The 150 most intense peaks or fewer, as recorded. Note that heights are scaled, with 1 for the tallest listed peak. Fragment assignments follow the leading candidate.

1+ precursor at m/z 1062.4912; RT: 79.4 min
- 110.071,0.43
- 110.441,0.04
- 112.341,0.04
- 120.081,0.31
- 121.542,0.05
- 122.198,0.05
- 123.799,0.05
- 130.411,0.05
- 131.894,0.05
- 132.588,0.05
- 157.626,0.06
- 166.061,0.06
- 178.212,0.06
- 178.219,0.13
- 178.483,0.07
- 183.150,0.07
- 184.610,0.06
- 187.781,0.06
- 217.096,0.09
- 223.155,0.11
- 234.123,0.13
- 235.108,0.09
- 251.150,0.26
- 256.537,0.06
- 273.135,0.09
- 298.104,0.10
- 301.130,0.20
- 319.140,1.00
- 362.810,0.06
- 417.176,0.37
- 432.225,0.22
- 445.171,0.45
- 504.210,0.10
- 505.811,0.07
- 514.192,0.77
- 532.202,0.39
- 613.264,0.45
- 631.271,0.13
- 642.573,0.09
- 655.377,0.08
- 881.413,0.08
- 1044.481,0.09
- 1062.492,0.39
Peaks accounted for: 110.071 [imm H] | 120.081 [imm F] | 217.096 [internal FS-18] | 223.155 [internal LH-28] | 235.108 [internal FS] | 251.150 [internal LH] | 298.104 [b3] | 301.130 [y2-18] | 319.140 [y2] | 417.176 [a4] | 432.225 [y3] | 445.171 [b4] | 504.210 [a5] | 514.192 [b5-18] | 532.202 [b5] | 613.264 [b6-18] | 631.271 [b6] | 881.413 [b8] | 1044.481 [precursor-18] | 1062.492 [precursor]
Assignment: [-17.0265]-QADFSVLHY
Confidence: secure
Modifications: cyclisation to pyroglutamate on the N-terminus | Elemental formula: C50H67N11O15 | Calculated monoisotopic mass: 1061.4818 Da | Mass error: +2.0 ppm | From protein: Myosin-14 (MYH14, Q7Z406) | Species: Homo sapiens | Neutral mass: 1061.484 Da

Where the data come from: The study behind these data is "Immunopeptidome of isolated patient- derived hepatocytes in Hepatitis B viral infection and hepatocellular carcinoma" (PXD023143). The sample is from Homo sapiens. Sample conditions: extract: HLA-I bound peptides (immunoprecipitation). Digestion: none; peptides measured without protease treatment. Which instrument and fragmentation? Orbitrap Fusion Lumos and HCD.